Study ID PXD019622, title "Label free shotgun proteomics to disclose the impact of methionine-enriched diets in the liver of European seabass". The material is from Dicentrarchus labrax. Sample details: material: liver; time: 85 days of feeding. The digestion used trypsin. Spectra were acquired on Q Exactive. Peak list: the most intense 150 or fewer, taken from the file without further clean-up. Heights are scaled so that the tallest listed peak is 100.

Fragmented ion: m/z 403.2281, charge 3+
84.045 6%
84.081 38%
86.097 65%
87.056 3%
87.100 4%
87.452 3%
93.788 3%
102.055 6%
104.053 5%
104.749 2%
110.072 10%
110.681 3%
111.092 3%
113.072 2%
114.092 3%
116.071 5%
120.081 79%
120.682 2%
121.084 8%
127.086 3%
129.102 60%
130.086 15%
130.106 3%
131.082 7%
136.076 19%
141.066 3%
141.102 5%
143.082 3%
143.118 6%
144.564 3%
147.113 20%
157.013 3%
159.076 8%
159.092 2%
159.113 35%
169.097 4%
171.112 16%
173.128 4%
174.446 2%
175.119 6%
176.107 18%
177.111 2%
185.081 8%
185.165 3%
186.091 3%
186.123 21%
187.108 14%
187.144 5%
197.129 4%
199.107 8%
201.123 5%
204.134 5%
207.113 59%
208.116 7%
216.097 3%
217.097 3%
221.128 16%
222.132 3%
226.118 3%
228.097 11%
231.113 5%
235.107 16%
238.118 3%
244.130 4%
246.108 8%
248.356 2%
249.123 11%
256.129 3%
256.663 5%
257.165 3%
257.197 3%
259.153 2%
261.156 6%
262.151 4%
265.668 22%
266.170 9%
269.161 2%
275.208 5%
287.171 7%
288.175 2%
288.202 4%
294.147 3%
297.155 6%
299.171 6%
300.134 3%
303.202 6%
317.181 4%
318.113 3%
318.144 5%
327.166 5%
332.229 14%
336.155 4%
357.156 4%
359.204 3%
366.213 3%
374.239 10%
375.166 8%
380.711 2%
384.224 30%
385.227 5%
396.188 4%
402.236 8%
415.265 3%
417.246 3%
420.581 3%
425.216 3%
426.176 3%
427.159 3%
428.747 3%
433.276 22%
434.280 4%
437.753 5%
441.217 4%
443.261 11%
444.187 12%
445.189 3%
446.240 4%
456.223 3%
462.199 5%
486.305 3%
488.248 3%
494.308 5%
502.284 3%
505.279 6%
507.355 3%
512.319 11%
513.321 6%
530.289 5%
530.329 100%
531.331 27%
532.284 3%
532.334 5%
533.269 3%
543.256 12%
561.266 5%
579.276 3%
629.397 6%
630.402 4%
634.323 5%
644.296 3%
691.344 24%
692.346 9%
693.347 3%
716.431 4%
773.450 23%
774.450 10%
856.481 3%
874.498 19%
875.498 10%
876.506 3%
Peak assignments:
y1: 147.113
y2: 275.208
y3: 332.229
y4: 433.276
y5: 530.329
y5^2: 265.668
y6: 629.397
y7: 716.431
y8: 773.450
y9: 874.498
y9^2: 437.753
b2: 187.108
b6: 579.276
y1-H2O: 129.102
y1-NH3: 130.086
y2-H2O: 257.197
y4-H2O: 415.265
y5-H2O: 512.319
y5-H2O^2: 256.663
y9-H2O: 856.481
y9-H2O^2: 428.747
y10-H2O^2: 502.284
b2-H2O: 169.097
b6-H2O: 561.266
a2: 159.113
internal GSV-H2O: 226.118
internal TGS-H2O: 228.097
internal PTG-H2O: 238.118
internal GSV: 244.130
internal TGS: 246.108
internal PTG: 256.129
internal TGK-H2O: 269.161
internal TGK: 287.171
internal SFT-H2O: 318.144
internal SFT: 336.155
internal PTGK: 384.224
imm K-NH3: 84.081
imm F: 120.081
imm F iso1: 121.084
y1-H2O iso1: 130.106
y5^2 iso1: 266.170
internal TGK iso1: 288.175
internal PTGK iso1: 385.227
y4 iso1: 434.280
y5-H2O iso1: 513.321
y5 iso1: 531.331
y5 iso2: 532.334
y6 iso1: 630.402
y8 iso1: 774.450
y9 iso1: 875.498
y9 iso2: 876.506
Rank 1: VSFTGSVPTGKK - very strong, 99%
PTMs: none | Molecular formula: C54H90N14O17 | Monoisotopic mass: 1206.6608 Da | Mass error: +1.4 ppm | Share of listed intensity explained: 51% | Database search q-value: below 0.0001 | Observed mass: 1206.662 Da | Order taken from the database: V1-S2